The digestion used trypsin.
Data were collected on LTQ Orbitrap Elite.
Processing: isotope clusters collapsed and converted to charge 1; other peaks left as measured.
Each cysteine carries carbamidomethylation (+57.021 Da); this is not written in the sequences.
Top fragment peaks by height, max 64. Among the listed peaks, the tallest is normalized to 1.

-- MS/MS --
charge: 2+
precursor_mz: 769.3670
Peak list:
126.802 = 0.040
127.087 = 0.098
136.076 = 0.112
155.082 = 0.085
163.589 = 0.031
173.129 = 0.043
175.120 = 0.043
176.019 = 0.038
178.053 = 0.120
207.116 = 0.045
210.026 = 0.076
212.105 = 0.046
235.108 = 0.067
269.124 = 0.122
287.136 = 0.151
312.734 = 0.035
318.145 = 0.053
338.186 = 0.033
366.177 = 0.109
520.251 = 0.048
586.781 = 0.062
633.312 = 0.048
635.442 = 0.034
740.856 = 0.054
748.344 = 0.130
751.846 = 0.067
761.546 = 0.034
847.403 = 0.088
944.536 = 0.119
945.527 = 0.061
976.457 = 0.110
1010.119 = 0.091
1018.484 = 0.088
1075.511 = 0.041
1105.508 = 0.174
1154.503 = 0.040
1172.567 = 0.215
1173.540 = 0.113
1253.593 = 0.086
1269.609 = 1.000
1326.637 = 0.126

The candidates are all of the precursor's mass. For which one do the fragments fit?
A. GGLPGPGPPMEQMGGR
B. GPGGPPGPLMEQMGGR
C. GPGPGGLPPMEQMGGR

GPGGPPGPLMEQMGGR, choice B. Tally of matched b and y ions: 2 for A, 13 for B and 8 for C.

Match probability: 0.99
Annotated peaks: 127.087 is a2+, 155.082 is b2+, 175.120 is y1+, 212.105 is b3+, 269.124 is b4+, 366.177 is b5+, 520.251 is b7+, 586.781 is y11++, 740.856 is y15++, 1018.484 is y9+, 1075.511 is y10+, 1172.567 is y11+, 1269.609 is y12+, 1326.637 is y13+